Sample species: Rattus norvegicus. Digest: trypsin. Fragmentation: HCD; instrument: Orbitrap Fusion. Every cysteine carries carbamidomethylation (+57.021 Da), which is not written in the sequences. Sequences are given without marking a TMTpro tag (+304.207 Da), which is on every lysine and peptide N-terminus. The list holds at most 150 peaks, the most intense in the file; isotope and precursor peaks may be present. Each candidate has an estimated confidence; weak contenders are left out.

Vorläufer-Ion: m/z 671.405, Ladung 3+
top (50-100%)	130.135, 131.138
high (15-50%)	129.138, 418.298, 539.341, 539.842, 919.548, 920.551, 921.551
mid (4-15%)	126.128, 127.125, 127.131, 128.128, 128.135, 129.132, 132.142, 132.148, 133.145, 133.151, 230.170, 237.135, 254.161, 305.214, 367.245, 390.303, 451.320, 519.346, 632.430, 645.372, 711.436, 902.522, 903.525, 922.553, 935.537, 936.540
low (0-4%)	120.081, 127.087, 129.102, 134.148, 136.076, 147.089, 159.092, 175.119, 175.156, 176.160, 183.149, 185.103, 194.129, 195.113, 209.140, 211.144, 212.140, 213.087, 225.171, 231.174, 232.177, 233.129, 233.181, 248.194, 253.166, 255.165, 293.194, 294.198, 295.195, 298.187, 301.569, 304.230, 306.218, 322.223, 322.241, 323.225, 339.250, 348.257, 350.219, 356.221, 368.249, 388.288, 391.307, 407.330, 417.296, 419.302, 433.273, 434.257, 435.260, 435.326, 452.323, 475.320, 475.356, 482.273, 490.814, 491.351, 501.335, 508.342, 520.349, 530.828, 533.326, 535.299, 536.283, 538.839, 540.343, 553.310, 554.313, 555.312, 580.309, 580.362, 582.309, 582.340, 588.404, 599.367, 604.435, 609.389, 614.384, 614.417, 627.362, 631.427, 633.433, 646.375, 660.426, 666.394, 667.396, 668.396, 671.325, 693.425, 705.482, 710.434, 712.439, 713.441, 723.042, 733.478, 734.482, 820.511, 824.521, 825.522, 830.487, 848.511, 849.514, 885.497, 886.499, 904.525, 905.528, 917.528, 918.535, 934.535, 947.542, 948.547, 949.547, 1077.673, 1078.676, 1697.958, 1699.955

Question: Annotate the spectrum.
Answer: 126.13 (tag reporter), 127.13 (tag reporter), 127.13 (tag reporter), 128.13 (tag reporter), 128.14 (tag reporter), 129.13 (tag reporter), 129.14 (tag reporter), 130.14 (tag reporter), 131.14 (tag reporter), 132.14 (tag reporter), 132.15 (tag reporter), 133.15 (tag reporter), 133.15 (tag reporter), 134.15 (tag reporter), 136.08 (imm. Y), 305.21 (intact tag), 306.22 (intact tag iso1), 356.22 (y3²⁺), 367.25 (internal PRL), 368.25 (internal PRL iso1), 390.30 (a1), 391.31 (a1 iso1), 418.30 (b1), 419.30 (b1 iso1), 451.32 (y1), 452.32 (y1 iso1), 482.27 (internal DPRL), 490.81 (y5²⁺), 491.35 (a2), 501.34 (b2-H2O), 519.35 (b2), 520.35 (b2 iso1), 530.83 (y6-NH3²⁺), 539.34 (y6²⁺), 539.84 (y6²⁺ iso1), 540.34 (y6²⁺ iso2), 604.44 (a3), 614.38 (y2), 614.42 (b3-H2O), 627.36 (internal PRLPY), 632.43 (b3), 633.43 (b3 iso1), 693.43 (y3-H2O), 705.48 (a4), 711.44 (y3), 712.44 (y3 iso1), 713.44 (y3 iso2), 733.48 (b4), 734.48 (b4 iso1), 820.51 (b5), 824.52 (y4), 825.52 (y4 iso1), 917.53 (b6-H2O), 918.54 (b6-H2O iso1), 935.54 (b6), 936.54 (b6 iso1), 1077.67 (y6), 1078.68 (y6 iso1)

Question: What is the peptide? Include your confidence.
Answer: ITLTSDPRLPYK
Confidence in the match: 0.99
Competing matches: -

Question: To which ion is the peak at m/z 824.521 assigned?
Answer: The peak at m/z 824.521 is y4: the last 4 residues (LPYK), charge 1+.

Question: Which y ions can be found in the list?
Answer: y1, y2, y3, y4, y5 and y6.

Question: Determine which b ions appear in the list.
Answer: b1, b2, b3, b4, b5 and b6.